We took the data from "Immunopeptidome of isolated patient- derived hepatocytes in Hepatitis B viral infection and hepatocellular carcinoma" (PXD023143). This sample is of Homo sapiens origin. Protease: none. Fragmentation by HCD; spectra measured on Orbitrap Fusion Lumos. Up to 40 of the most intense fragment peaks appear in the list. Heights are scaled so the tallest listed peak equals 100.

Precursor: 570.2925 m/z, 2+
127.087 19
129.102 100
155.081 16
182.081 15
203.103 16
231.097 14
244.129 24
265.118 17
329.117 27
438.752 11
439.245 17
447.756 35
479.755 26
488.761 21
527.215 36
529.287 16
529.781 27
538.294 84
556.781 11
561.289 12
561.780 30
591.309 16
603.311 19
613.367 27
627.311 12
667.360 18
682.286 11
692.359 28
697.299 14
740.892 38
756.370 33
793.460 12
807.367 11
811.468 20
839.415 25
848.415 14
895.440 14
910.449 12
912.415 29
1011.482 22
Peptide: KVKQEPTM[Oxidation]Y
Posterior probability: 99%
Modified residues: oxidation on M8
Calculated monoisotopic mass: 1138.5692 Da
Error: +1.1 ppm
Explained intensity: 39%
Bonds covered: 5 of 8
Order not shown by the fragments: K3-E5, P6-T7
Explained peaks:
y1	182.081
y2	329.117
y4	527.215
y7	912.415
y8	1011.482
b5	613.367
b7	811.468
b8²⁺	479.755
y2-CH4SO	265.118
y7-CH4SO	848.415
b7-H2O	793.460
parent-CH4SO²⁺	538.294
parent-H2O²⁺	561.289
parent-NH3²⁺	561.780